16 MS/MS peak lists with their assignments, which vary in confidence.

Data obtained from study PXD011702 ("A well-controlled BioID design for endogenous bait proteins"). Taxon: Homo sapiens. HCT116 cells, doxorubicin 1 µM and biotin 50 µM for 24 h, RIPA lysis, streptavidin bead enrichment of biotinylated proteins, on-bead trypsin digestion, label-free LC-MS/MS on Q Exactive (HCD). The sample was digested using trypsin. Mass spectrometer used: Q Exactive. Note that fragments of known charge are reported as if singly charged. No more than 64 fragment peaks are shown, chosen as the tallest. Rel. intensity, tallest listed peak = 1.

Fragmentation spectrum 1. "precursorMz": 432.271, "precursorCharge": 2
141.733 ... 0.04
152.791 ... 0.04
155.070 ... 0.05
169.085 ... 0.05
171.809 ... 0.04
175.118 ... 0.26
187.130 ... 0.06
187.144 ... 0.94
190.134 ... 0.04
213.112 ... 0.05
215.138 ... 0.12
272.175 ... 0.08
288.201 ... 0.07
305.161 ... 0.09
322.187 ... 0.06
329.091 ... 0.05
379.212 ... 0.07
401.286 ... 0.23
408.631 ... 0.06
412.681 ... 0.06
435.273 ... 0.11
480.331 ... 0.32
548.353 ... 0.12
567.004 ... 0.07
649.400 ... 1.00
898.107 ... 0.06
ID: ITTFILR
Reliability: near certain
Modified residues: none | Matched intensity: 66% | Species: Homo sapiens | Observed mass: 862.527 Da
Fragment ions: 175.118 y1; 288.201 y2; 401.286 y3; 548.353 y4; 649.400 y5; 215.138 b2; 187.144 a2

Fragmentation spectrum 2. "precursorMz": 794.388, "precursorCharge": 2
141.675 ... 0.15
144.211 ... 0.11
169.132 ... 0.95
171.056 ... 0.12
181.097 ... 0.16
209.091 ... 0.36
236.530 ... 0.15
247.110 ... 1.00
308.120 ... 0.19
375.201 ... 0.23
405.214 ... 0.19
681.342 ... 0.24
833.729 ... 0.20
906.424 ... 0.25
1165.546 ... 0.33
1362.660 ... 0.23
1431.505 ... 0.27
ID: EPPVGTTTSTQNKPM
Reliability: very likely
Modified residues: none | Matched intensity: 51% | Species: Homo sapiens | Observed mass: 1586.761 Da
Fragment ions: 247.110 y2; 375.201 y3; 906.424 y8; 1165.546 y11; 681.342 y13^2; 209.091 b2-18; 405.214 b4-18

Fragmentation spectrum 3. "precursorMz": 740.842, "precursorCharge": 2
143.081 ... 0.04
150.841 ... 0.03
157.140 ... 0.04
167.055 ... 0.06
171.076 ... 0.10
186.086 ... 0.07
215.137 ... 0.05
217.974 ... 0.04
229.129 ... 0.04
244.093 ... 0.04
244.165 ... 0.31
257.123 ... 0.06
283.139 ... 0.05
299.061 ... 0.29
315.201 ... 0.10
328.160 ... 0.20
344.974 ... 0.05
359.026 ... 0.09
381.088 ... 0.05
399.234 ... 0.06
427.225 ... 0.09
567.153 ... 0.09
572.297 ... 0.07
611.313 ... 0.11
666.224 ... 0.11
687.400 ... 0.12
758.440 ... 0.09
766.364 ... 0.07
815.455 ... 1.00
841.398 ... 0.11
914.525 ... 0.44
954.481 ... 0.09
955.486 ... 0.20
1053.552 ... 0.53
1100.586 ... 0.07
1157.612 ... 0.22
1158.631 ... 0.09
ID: C[Cysteinyl]TGGEVGATSALAPK
Reliability: very likely
Modified residues: cysteinylation on C1 | Matched intensity: 51% | Species: Homo sapiens | Observed mass: 1479.669 Da
Fragment ions: 244.165 y2; 315.201 y3; 687.400 y7; 758.440 y8; 815.455 y9; 914.525 y10; 1100.586 y12; 1157.612 y13; 381.088 b3; 567.153 b5; 666.224 b6; 399.234 y9-18^2; 244.093 int GGE

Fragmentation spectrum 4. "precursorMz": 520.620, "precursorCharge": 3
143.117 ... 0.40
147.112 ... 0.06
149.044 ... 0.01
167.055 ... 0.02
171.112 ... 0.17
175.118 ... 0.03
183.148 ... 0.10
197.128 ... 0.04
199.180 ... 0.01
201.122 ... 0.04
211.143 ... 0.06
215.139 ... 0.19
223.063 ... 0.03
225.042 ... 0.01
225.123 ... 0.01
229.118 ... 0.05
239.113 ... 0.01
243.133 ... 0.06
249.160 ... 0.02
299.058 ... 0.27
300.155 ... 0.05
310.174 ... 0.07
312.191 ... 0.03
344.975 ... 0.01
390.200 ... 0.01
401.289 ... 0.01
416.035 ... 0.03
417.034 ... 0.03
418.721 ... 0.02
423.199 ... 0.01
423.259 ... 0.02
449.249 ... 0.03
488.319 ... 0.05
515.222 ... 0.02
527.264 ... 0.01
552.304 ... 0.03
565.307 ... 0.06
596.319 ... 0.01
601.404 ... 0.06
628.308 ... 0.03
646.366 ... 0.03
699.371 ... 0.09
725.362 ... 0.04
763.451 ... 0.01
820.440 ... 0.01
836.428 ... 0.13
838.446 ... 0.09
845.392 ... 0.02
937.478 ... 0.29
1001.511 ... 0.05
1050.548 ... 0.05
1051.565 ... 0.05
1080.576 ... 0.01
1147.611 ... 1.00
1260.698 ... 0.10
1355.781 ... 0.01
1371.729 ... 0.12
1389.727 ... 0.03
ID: AVELPLTHFELYK
Reliability: near certain
Modified residues: none | Matched intensity: 79% | Species: Homo sapiens | Observed mass: 1558.838 Da
Fragment ions: 147.112 y1; 310.174 y2; 423.259 y3; 552.304 y4; 699.371 y5; 836.428 y6; 418.721 y6^2; 937.478 y7; 1050.548 y8; 1147.611 y9; 1260.698 y10; 1389.727 y11; 171.112 b2; 300.155 b3; 565.307 y9-18^2; 1371.729 y11-18; 143.117 a2; 183.148 int LP-28; 197.128 int LT-18; 201.122 int VE-28; 211.143 int LP; 215.139 int LT; 225.123 int EL-18; 229.118 int VE; 239.113 int TH; 243.133 int EL; 312.191 int PLT; 390.200 int FEL; 449.249 int PLTH; 515.222 int THFE; 596.319 int PLTHF; 725.362 int PLTHFE

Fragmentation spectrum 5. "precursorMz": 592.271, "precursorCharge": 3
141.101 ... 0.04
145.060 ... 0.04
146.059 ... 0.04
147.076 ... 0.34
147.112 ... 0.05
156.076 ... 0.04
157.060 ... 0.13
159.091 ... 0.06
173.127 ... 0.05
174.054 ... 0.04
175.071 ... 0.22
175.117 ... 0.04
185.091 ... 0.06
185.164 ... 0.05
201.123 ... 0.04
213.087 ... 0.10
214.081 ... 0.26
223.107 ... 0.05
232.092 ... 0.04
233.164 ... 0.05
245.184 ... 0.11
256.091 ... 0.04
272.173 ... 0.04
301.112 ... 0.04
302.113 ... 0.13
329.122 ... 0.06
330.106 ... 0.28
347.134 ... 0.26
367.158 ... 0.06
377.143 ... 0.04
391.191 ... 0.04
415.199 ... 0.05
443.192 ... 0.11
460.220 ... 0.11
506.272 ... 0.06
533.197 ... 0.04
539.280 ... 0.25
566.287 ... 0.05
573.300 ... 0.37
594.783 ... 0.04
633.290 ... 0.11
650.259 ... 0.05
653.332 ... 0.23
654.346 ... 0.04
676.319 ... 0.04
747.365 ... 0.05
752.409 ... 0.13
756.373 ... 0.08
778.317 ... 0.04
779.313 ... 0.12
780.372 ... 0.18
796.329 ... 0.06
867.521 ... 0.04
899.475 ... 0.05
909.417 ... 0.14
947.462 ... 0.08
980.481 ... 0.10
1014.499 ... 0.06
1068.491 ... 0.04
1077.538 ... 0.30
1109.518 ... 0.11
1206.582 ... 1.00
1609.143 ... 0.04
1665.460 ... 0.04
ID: SSGSSYPSLLQC[Glutathione]LK
Reliability: very likely
Modified residues: glutathionylation on C12 | Matched intensity: 36% | Species: Sus scrofa | Observed mass: 1773.791 Da
Fragment ions: 147.112 y1; 796.329 y4; 909.417 y5; 1109.518 y7; 1206.582 y8; 175.071 b2; 232.092 b3; 650.259 y3-18; 778.317 y4-18; 594.783 y8-18^2; 676.319 y9-18^2; 157.060 b2-18; 214.081 b3-18; 301.112 b4-18; 147.076 a2

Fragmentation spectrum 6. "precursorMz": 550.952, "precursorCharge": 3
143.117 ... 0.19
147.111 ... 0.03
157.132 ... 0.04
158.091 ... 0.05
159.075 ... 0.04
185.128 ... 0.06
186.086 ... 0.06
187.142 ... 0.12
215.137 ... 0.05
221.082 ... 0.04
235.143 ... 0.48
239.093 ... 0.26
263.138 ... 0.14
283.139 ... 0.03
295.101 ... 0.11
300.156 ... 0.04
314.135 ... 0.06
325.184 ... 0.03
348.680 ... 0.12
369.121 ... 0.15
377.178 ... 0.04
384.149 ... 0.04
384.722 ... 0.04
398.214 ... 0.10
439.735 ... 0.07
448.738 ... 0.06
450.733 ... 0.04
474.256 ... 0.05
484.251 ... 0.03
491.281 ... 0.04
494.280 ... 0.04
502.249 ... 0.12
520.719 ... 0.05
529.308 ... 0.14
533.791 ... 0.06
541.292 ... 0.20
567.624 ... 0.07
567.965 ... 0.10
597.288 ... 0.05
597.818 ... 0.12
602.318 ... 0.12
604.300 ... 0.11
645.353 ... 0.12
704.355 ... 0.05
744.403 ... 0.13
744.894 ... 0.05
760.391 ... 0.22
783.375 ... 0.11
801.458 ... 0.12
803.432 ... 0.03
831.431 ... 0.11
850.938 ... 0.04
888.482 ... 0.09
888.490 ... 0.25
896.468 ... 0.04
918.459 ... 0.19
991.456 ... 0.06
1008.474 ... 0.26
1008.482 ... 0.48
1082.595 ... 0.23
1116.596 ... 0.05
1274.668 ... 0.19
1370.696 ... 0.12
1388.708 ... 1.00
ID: YVNASEVSSGKPVSAR
Reliability: near certain
Modified residues: none | Matched intensity: 35% | Species: Homo sapiens | Observed mass: 1649.834 Da
Fragment ions: 529.308 y5; 801.458 y8; 888.490 y9; 494.280 y10^2; 1116.596 y11; 602.318 y12^2; 1274.668 y13; 1388.708 y14; 263.138 b2; 377.178 b3; 158.091 y1-17; 1370.696 y14-18; 235.143 a2

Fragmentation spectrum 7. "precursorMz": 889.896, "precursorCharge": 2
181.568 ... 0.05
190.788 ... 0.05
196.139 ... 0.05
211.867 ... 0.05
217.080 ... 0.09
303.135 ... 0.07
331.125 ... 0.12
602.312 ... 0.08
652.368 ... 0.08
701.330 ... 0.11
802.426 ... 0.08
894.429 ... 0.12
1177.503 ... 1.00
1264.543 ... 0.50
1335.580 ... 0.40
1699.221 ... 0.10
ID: SENLASPSEYPENGER
Reliability: very likely
Modified residues: none | Matched intensity: 77% | Species: Homo sapiens | Observed mass: 1777.777 Da
Fragment ions: 701.330 y6; 1177.503 y10; 1264.543 y11; 1335.580 y12; 217.080 b2; 331.125 b3; 303.135 a3

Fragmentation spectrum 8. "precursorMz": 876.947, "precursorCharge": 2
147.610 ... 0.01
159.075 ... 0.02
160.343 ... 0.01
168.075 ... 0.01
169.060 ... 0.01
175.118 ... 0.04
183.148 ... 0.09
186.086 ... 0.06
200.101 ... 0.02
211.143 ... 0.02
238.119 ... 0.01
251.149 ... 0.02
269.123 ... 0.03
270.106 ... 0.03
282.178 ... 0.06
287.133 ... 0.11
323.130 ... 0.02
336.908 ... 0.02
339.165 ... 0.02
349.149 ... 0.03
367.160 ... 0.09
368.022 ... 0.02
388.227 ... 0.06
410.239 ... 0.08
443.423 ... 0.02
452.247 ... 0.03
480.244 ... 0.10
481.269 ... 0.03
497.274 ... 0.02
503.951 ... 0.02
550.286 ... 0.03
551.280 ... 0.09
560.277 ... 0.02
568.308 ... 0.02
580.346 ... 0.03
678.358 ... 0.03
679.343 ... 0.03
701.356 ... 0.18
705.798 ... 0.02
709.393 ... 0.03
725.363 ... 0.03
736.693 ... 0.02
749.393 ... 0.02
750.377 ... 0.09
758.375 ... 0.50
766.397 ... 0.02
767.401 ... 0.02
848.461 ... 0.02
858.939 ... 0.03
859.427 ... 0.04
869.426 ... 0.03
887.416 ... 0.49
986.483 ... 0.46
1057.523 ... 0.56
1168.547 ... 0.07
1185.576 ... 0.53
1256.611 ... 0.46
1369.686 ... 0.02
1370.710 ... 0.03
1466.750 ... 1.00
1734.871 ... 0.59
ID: QGTPLAQAVEGPSENVR
Reliability: near certain
Modified residues: none | Matched intensity: 83% | Species: Homo sapiens | Observed mass: 1751.879 Da
Fragment ions: 175.118 y1; 388.227 y3; 701.356 y6; 758.375 y7; 887.416 y8; 986.483 y9; 1057.523 y10; 1185.576 y11; 1256.611 y12; 1369.686 y13; 1466.750 y14; 186.086 b2; 287.133 b3; 497.274 b5; 568.308 b6; 767.401 b8; 1168.547 y11-17; 725.363 y14-17^2; 168.075 b2-18; 169.060 b2-17; 269.123 b3-18; 270.106 b3-17; 367.160 b4-17; 480.244 b5-17; 551.280 b6-17; 678.358 b7-18; 679.343 b7-17; 749.393 b8-18; 750.377 b8-17; 848.461 b9-18; 159.075 int GT; 183.148 int PL-28; 200.101 int AQ; 211.143 int PL; 282.178 int PLA; 410.239 int PLAQ; 580.346 int PLAQAV

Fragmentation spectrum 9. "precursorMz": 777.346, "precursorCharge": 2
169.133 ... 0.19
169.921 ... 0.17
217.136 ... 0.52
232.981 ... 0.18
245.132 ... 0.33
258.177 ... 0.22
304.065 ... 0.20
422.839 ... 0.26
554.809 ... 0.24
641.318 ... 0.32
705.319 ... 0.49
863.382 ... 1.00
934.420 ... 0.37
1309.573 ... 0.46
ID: IMSSNSASAANGNDSK
Reliability: very likely
Modified residues: none | Matched intensity: 64% | Species: Homo sapiens | Observed mass: 1552.677 Da
Fragment ions: 705.319 y7; 863.382 y9; 934.420 y10; 1309.573 y14; 245.132 b2; 217.136 a2

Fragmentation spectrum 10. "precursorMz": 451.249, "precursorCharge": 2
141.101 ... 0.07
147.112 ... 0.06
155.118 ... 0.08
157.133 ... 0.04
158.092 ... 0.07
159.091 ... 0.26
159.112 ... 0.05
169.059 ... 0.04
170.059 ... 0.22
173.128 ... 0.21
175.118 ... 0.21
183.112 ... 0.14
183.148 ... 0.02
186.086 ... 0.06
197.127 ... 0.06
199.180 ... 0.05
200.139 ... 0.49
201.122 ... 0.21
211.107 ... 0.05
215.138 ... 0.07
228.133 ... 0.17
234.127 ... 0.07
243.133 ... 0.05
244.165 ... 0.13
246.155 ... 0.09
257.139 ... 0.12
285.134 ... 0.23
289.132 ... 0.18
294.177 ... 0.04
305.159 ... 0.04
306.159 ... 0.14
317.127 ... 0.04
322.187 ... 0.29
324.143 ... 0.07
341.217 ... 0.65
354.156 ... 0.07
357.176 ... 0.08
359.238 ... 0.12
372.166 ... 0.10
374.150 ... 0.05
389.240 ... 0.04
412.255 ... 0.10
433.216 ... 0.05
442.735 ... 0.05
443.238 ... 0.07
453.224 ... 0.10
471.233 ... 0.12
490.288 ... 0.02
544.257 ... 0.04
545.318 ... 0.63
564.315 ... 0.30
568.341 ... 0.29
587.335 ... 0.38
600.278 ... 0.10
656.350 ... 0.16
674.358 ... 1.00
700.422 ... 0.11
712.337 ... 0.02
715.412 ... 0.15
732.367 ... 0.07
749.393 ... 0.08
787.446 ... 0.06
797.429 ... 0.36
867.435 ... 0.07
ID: NLEWLAR
Reliability: near certain
Modified residues: none | Matched intensity: 34% | Species: Homo sapiens | Observed mass: 900.483 Da
Fragment ions: 175.118 y1; 246.155 y2; 359.238 y3; 545.318 y4; 674.358 y5; 787.446 y6; 228.133 b2; 357.176 b3; 158.092 y1-17; 211.107 b2-17; 200.139 a2; 442.735 prec-17^2; 159.091 W immonium

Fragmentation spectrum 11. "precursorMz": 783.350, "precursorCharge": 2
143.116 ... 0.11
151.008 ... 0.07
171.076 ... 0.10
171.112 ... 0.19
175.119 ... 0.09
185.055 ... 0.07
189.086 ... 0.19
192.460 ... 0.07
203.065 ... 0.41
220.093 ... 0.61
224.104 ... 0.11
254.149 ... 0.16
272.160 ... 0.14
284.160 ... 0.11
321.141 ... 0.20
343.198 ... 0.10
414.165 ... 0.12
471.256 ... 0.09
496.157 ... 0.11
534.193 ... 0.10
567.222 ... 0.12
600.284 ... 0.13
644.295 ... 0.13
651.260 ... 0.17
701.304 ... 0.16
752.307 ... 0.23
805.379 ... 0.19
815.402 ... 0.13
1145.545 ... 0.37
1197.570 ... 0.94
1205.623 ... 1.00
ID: VATAQDDITGDGTTSN
Reliability: near certain
Modified residues: none | Matched intensity: 38% | Species: Homo sapiens | Observed mass: 1564.685 Da
Fragment ions: 220.093 y2; 321.141 y3; 651.260 y7; 752.307 y8; 171.112 b2; 272.160 b3; 343.198 b4; 471.256 b5; 701.304 b7; 203.065 y2-17; 254.149 b3-18; 143.116 a2

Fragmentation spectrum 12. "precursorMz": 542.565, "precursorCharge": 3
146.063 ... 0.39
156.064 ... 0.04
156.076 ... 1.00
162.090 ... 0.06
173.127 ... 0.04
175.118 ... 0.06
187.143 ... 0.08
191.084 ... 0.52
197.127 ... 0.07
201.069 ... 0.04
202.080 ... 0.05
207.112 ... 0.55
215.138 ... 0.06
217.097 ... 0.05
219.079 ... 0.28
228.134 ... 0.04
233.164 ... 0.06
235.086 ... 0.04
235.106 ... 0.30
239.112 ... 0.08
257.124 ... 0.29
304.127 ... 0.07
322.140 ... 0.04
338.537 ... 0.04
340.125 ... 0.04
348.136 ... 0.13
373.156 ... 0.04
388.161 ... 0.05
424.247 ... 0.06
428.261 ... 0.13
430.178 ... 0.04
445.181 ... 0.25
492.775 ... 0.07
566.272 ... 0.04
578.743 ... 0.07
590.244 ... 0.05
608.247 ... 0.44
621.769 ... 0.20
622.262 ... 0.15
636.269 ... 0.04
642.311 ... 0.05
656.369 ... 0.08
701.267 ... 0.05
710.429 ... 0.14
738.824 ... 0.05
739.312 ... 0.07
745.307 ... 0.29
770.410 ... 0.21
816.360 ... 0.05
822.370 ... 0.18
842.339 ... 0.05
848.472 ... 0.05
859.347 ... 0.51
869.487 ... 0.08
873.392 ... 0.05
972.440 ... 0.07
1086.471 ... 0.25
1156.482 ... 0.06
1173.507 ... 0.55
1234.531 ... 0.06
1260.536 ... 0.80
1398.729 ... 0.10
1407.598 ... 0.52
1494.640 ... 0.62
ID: MSFSSNLNHYGMTH
Reliability: near certain
Modified residues: none | Matched intensity: 78% | Species: Homo sapiens | Observed mass: 1624.673 Da
Fragment ions: 156.076 y1; 257.124 y2; 388.161 y3; 445.181 y4; 608.247 y5; 745.307 y6; 373.156 y6^2; 859.347 y7; 430.178 y7^2; 972.440 y8; 1086.471 y9; 1173.507 y10; 1260.536 y11; 1407.598 y12; 1494.640 y13; 219.079 b2; 239.112 y2-18; 590.244 y5-18; 1156.482 y10-17; 578.743 y10-17^2; 621.769 y11-18^2; 622.262 y11-17^2; 738.824 y13-18^2; 739.312 y13-17^2; 201.069 b2-18; 348.136 b3-18; 191.084 a2; 202.080 int SN; 207.112 int SF-28; 217.097 int SF-18; 228.134 int NL; 235.106 int SF; 304.127 int SFS-18; 322.140 int SFS

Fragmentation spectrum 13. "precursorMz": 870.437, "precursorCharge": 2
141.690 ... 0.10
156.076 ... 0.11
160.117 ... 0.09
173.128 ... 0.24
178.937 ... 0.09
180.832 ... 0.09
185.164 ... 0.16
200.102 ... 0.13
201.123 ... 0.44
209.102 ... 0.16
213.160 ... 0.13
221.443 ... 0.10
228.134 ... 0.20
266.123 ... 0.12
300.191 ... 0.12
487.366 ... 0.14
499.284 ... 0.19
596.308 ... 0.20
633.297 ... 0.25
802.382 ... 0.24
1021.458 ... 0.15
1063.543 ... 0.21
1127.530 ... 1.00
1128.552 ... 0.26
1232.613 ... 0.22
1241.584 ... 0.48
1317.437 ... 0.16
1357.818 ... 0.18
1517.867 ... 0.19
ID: SLVQANPEVAM[Oxidation]DSIIH
Reliability: very likely
Modified residues: oxidation on M11 | Matched intensity: 63% | Species: Homo sapiens | Observed mass: 1738.859 Da
Fragment ions: 156.076 y1; 802.382 y7; 1127.530 y10; 1241.584 y11; 201.123 b2; 300.191 b3; 499.284 b5; 1063.543 y10-64; 596.308 b6-17; 173.128 a2; 185.164 int LV-28; 200.102 int QA; 213.160 int LV; 228.134 int VQ

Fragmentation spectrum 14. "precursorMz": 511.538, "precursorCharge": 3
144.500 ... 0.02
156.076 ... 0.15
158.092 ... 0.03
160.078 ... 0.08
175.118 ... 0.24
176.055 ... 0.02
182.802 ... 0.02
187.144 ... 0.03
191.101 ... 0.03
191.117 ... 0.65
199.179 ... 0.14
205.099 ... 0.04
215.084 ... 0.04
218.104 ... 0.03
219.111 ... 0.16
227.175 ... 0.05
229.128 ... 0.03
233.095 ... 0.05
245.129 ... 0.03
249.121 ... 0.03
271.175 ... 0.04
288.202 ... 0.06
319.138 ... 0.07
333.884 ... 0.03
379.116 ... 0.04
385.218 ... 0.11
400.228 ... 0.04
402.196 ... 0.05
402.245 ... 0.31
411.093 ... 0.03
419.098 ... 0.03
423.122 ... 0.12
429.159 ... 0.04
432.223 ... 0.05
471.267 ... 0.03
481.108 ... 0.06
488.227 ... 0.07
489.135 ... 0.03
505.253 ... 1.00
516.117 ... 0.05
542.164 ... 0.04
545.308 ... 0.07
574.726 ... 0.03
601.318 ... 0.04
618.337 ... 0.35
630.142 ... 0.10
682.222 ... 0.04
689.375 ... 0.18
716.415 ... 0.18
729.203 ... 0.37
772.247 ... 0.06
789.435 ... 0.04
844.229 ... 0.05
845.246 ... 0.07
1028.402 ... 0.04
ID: AFENDVDALCNLR, carrying an iron(III) ion in place of three protons (+52.911 Da) at an undetermined site
Reliability: very likely
Species: Homo sapiens | Observed mass: 1531.592 Da
Fragment ions: 175.118 y1; 288.202 y2; 402.245 y3; 505.253 y4; 618.337 y5; 689.375 y6; 219.111 b2; 729.203 b6; 844.229 b7; 158.092 y1-17; 271.175 y2-17; 385.218 y3-17; 488.227 y4-17; 191.117 a2

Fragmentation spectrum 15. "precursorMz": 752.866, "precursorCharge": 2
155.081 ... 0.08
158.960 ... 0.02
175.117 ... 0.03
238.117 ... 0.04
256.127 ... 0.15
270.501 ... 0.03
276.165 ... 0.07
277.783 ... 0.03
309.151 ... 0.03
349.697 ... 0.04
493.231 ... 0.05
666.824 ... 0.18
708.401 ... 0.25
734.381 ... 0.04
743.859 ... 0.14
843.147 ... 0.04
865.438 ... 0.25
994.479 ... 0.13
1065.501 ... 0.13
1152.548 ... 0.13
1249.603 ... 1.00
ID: PGTPSAEGGSTSSTLR
Reliability: very likely
Modified residues: none | Matched intensity: 81% | Species: Homo sapiens | Observed mass: 1503.717 Da
Fragment ions: 175.117 y1; 865.438 y9; 994.479 y10; 1065.501 y11; 1152.548 y12; 1249.603 y13; 155.081 b2; 256.127 b3; 666.824 y14-18^2; 238.117 b3-18; 493.231 b6-18; 743.859 prec-18^2

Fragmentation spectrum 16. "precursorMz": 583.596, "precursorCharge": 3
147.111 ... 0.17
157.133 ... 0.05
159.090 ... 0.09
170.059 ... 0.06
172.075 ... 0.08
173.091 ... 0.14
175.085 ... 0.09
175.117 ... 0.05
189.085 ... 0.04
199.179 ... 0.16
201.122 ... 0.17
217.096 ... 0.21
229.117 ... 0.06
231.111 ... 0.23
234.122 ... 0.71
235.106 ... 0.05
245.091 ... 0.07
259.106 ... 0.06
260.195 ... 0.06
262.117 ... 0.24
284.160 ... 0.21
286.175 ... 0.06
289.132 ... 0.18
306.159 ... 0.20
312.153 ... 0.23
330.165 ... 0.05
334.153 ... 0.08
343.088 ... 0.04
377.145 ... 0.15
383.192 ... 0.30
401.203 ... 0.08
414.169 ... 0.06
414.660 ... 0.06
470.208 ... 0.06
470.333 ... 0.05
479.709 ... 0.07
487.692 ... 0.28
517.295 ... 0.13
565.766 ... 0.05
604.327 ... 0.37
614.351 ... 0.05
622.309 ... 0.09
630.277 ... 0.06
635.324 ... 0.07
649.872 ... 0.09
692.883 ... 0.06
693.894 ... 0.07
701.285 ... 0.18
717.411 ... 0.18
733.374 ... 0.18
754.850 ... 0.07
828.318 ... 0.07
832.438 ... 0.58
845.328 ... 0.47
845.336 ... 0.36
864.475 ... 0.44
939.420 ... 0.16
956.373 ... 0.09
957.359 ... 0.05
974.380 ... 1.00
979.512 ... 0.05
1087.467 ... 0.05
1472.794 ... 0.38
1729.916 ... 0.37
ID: NFDLTAIPC[Glutathione]ANHK
Reliability: likely
Observed mass: 1747.766 Da
Fragment ions: 147.111 y1; 974.380 y6; 487.692 y6^2; 1087.467 y7; 630.277 y9^2; 262.117 b2; 377.145 b3; 957.359 y6-17; 245.091 b2-17; 234.122 a2; 286.175 int LTA; 312.153 int DLT-18; 330.165 int DLT; 401.203 int DLTA